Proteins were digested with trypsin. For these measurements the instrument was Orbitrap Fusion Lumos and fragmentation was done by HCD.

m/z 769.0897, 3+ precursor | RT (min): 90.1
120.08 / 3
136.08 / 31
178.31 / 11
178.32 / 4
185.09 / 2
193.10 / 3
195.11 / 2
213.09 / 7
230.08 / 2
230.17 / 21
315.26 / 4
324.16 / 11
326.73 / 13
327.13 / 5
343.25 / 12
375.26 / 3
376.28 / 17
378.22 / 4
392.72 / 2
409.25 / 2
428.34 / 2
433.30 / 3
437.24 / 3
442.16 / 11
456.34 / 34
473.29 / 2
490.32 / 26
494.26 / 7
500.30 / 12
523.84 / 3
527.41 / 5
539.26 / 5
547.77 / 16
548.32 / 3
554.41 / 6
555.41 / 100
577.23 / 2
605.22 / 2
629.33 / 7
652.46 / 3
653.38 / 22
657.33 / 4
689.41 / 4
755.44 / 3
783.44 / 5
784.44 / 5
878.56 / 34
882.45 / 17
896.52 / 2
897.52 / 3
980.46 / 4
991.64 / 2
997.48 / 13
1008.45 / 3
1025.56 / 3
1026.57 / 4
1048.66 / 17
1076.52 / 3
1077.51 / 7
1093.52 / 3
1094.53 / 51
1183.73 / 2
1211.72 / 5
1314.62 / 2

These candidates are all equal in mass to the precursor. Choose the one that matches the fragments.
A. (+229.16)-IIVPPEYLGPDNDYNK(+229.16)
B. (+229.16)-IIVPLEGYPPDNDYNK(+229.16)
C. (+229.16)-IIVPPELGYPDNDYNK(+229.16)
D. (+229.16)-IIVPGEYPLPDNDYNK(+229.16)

Candidate C, (+229.16)-IIVPPELGYPDNDYNK(+229.16). Ion matches (b and y): 13 for A, 12 for B, 16 for C and 12 for D.

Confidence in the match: high
Ion assignments: 555.41 (b3), 1094.53 (y7), 878.56 (b6), 456.34 (b2), 136.08 (Y immonium), 490.32 (y2), 653.38 (y3), 230.17 (intact tag), 882.45 (y5), 376.28 (y1), 1048.66 (b8), 547.77 (y7++), 997.48 (y6), 343.25 (b1), 442.16 (internal PDND), 324.16 (internal PPE), 213.09 (internal PD), 1077.51 (y7-NH3), 494.26 (internal PPELG), 527.41 (a3), 1211.72 (b9), 539.26 (y7-NH3++), 327.13 (internal PDN), 657.33 (internal PPELGY), 980.46 (y6-NH3), 315.26 (a1), 1076.52 (y7-H2O), 437.24 (internal PPEL), 652.46 (b4), 991.64 (b7), 428.34 (a2), 1183.73 (a9), 185.09 (internal PD-CO), 195.11 (internal PP), 605.22 (internal PDNDY), 1314.62 (y9), 230.08 (internal DN), 473.29 (y2-NH3)